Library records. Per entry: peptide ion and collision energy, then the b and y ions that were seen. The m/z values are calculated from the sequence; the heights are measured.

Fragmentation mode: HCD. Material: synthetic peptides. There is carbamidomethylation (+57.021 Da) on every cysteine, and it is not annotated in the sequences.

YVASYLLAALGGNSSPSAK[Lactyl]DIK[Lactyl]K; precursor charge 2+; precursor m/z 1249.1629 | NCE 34
{147.113, 0.21} [y1]; {263.139, 0.34} [b2];
{334.176, 0.18} [b3]; {347.229, 0.66} [y2];
{421.208, 0.09} [b4]; {460.313, 0.25} [y3];
{575.340, 0.46} [y4]; {584.271, 0.13} [b5];
{775.456, 0.49} [y5]; {810.440, 0.17} [b7];
{846.493, 0.18} [y6]; {881.477, 0.10} [b8];
{1030.578, 1.00} [y8]; {1117.610, 0.28} [y9];
{1204.642, 0.14} [y10]; {1375.706, 0.32} [y12];
{1432.728, 0.78} [y13]; {1545.812, 0.29} [y14];
{1616.849, 0.21} [y15]; {1687.886, 0.17} [y16]

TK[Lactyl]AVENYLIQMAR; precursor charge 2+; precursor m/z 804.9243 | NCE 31
{175.119, 0.65} [y1]; {246.156, 0.09} [y2];
{302.171, 0.55} [b2]; {373.208, 1.00} [b3];
{377.197, 0.09} [y3]; {439.716, 0.14} [b7(2+)];
{472.277, 0.14} [b4]; {496.258, 0.02} [b8(2+)];
{504.768, 0.02} [y8(2+)]; {505.255, 0.26} [y4];
{618.339, 0.17} [y5]; {682.350, 0.02} [b11(2+)];
{715.362, 0.04} [b6]; {731.423, 0.19} [y6];
{754.401, 0.01} [y12(2+)]; {878.425, 0.12} [b7];
{894.487, 0.16} [y7]; {991.509, 0.03} [b8];
{1008.530, 0.38} [y8]; {1137.572, 0.56} [y9];
{1232.652, 0.01} [b10]; {1236.641, 0.30} [y10];
{1307.678, 0.53} [y11]; {1363.693, 0.01} [b11];
{1434.730, 0.01} [b12]

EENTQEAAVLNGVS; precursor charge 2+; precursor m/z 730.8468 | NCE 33
{106.050, 0.05} [y1]; {205.118, 0.16} [y2];
{259.092, 0.41} [b2]; {262.140, 0.08} [y3];
{373.135, 0.25} [b3]; {376.183, 0.10} [y4];
{474.183, 0.13} [b4]; {489.267, 0.19} [y5];
{588.335, 0.09} [y6]; {602.242, 0.18} [b5];
{730.409, 0.17} [y8]; {731.284, 0.35} [b6];
{802.321, 0.28} [b7]; {873.358, 1.00} [b8];
{972.427, 0.61} [b9]; {1085.511, 0.08} [b10];
{1088.558, 0.13} [y11]; {1256.575, 0.28} [b12]

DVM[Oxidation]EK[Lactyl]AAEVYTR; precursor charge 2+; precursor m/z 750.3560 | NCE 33
{175.119, 1.00} [y1]; {215.103, 0.20} [b2];
{276.167, 0.10} [y2]; {362.138, 0.24} [b3];
{439.230, 0.28} [y3]; {491.181, 0.10} [b4];
{538.298, 0.25} [y4]; {667.341, 0.28} [y5];
{738.378, 0.47} [y6]; {809.415, 0.75} [y7];
{1009.531, 0.24} [y8]; {1138.574, 0.21} [y9]

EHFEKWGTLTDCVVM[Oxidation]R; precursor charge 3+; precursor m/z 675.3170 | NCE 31
{175.119, 1.00} [y1]; {267.109, 0.05} [b2];
{322.154, 0.21} [y2]; {336.161, 0.12} [b5(2+)];
{340.665, 0.25} [y5(2+)]; {421.223, 0.29} [y3];
{520.291, 0.19} [y4]; {584.278, 0.01} [y10(2+)];
{896.396, 0.01} [y7]; {1167.550, 0.29} [y10];
{1344.622, 0.03} [b11]

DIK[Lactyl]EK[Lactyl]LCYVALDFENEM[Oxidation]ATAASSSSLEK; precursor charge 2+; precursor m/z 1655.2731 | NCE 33
{147.113, 0.21} [y1]; {429.234, 1.00} [b3];
{558.277, 0.46} [b4]; {563.304, 0.28} [y5];
{737.368, 0.59} [y7]; {758.393, 0.37} [b5];
{808.405, 0.62} [y8]; {871.477, 0.41} [b6];
{879.442, 0.33} [y9]; {980.490, 0.26} [y10];
{1051.527, 0.41} [y11]

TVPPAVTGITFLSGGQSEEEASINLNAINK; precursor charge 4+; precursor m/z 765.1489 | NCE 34
{147.113, 0.05} [y1]; {201.123, 0.29} [b2];
{261.156, 0.36} [y2]; {298.176, 0.09} [b3];
{374.240, 0.12} [y3]; {445.277, 0.15} [y4];
{466.266, 0.09} [b5]; {559.320, 0.26} [y5];
{672.404, 0.17} [y6]; {723.404, 0.02} [b8];
{766.384, 1.00} [y14(2+)]; {786.447, 0.54} [y7];
{899.531, 0.20} [y8]; {937.535, 0.04} [b10];
{986.563, 0.33} [y9]; {1057.600, 0.26} [y10];
{1084.604, 0.08} [b11]; {1186.643, 0.14} [y11];
{1296.661, 0.09} [y25(2+)]; {1315.685, 0.23} [y12];
{1444.728, 0.06} [y13]; {1531.760, 0.07} [y14]

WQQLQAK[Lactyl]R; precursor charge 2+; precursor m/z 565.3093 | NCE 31
{175.119, 0.30} [y1]; {287.669, 0.02} [y4(2+)];
{315.145, 0.29} [b2]; {344.211, 0.01} [y5(2+)];
{375.235, 0.06} [y2]; {443.204, 0.10} [b3];
{446.272, 0.25} [y3]; {472.270, 0.03} [y7(2+)];
{556.288, 0.08} [b4]; {574.331, 0.37} [y4];
{684.346, 0.02} [b5]; {687.415, 0.40} [y5];
{815.473, 1.00} [y6]; {943.532, 0.19} [y7];
{955.500, 0.02} [b7]

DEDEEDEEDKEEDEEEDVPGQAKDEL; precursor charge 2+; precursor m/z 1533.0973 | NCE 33
{245.077, 0.11} [b2]; {360.104, 0.11} [b3];
{489.146, 0.11} [b4]; {504.266, 0.18} [y4];
{575.304, 0.18} [y5]; {760.384, 0.06} [y7];
{857.436, 1.00} [y8]; {956.505, 0.21} [y9];
{1492.508, 0.07} [b12]

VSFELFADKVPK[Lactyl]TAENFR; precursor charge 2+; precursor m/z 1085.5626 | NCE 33
{175.119, 0.06} [y1]; {187.108, 0.02} [b2];
{322.187, 0.02} [y2]; {334.176, 0.04} [b3];
{436.230, 0.07} [y3]; {463.219, 0.13} [b4];
{565.273, 0.04} [y4]; {576.303, 0.06} [b5];
{636.310, 0.04} [y5]; {688.862, 0.01} [y11(2+)];
{723.371, 0.02} [b6]; {724.381, 0.01} [y12(2+)];
{737.358, 0.06} [y6]; {794.408, 0.02} [b7];
{797.915, 0.01} [y13(2+)]; {803.430, 0.01} [b14(2+)];
{854.457, 0.01} [y14(2+)]; {909.435, 0.02} [b8];
{918.978, 0.01} [y15(2+)]; {937.474, 0.03} [y7];
{992.512, 0.03} [y16(2+)]; {1034.526, 1.00} [y8];
{1036.028, 0.01} [y17(2+)]; {1037.530, 0.03} [b9];
{1133.595, 0.24} [y9]; {1136.599, 0.09} [b10];
{1261.690, 0.21} [y10]; {1376.717, 0.17} [y11];
{1433.767, 0.01} [b12]; {1447.754, 0.24} [y12];
{1594.822, 0.17} [y13]; {1707.906, 0.03} [y14];
{1836.949, 0.01} [y15]

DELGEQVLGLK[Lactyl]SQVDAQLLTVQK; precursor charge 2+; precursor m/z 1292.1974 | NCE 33
{147.113, 0.28} [y1]; {245.077, 1.00} [b2];
{275.171, 0.45} [y2]; {358.161, 0.43} [b3];
{374.240, 0.36} [y3]; {415.182, 0.36} [b4];
{475.287, 0.70} [y4]; {544.225, 0.28} [b5];
{588.372, 0.54} [y5]; {672.284, 0.53} [b6];
{701.456, 0.38} [y6]; {771.352, 0.71} [b7];
{900.551, 0.47} [y8]; {941.457, 0.17} [b9];
{1015.578, 0.82} [y9]; {1054.542, 0.16} [b10];
{1114.647, 0.48} [y10]; {1329.737, 0.98} [y12];
{1529.853, 0.69} [y13]; {1699.959, 0.93} [y15];
{1813.043, 0.49} [y16]

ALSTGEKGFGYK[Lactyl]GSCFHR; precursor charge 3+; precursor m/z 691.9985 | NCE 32
{175.119, 1.00} [y1]; {185.128, 0.04} [b2];
{312.178, 0.58} [y2]; {382.169, 0.05} [y6(2+)];
{446.232, 0.05} [b9(2+)]; {459.246, 0.26} [y3];
{592.269, 0.09} [y9(2+)]; {619.277, 0.08} [y4];
{656.333, 0.08} [b12(2+)]; {665.803, 0.01} [y10(2+)];
{684.843, 0.06} [b13(2+)]; {694.314, 0.26} [y11(2+)];
{706.309, 0.48} [y5]; {744.389, 0.01} [b8];
{763.330, 0.26} [y6]; {822.883, 0.73} [y13(2+)];
{963.447, 0.01} [y7]; {1183.531, 0.21} [y9];
{1387.621, 0.18} [y11]; {1644.759, 0.03} [y13]

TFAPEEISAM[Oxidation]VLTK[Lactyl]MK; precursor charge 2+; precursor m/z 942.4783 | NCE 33
{147.113, 0.14} [y1]; {249.123, 0.93} [b2];
{278.153, 0.17} [y2]; {320.160, 0.21} [b3];
{417.213, 0.03} [b4]; {478.269, 0.27} [y3];
{546.256, 0.02} [b5]; {579.317, 0.39} [y4];
{605.333, 0.02} [y10(2+)]; {675.298, 0.06} [b6];
{692.401, 0.34} [y5]; {782.902, 0.32} [y13(2+)];
{791.470, 0.18} [y6]; {818.420, 0.04} [y14(2+)];
{938.505, 0.25} [y7]; {946.452, 0.02} [b9];
{1009.542, 0.31} [y8]; {1096.574, 1.00} [y9];
{1209.658, 0.43} [y10]; {1338.701, 0.30} [y11];
{1467.743, 0.16} [y12]; {1564.796, 0.32} [y13];
{1635.833, 0.06} [y14]

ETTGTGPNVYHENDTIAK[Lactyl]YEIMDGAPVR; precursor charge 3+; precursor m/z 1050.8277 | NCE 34
{175.119, 0.22} [y1]; {231.098, 0.05} [b2];
{371.240, 0.26} [y3]; {442.277, 0.04} [y4];
{499.299, 1.00} [y5]; {614.326, 0.33} [y6];
{745.366, 0.54} [y7]; {808.845, 0.05} [b15(2+)];
{858.450, 0.48} [y8]; {987.493, 0.53} [y9];
{1150.556, 0.62} [y10]; {1350.672, 0.26} [y11];
{1421.709, 0.35} [y12]; {1534.793, 0.07} [y13];
{1800.803, 0.12} [b17]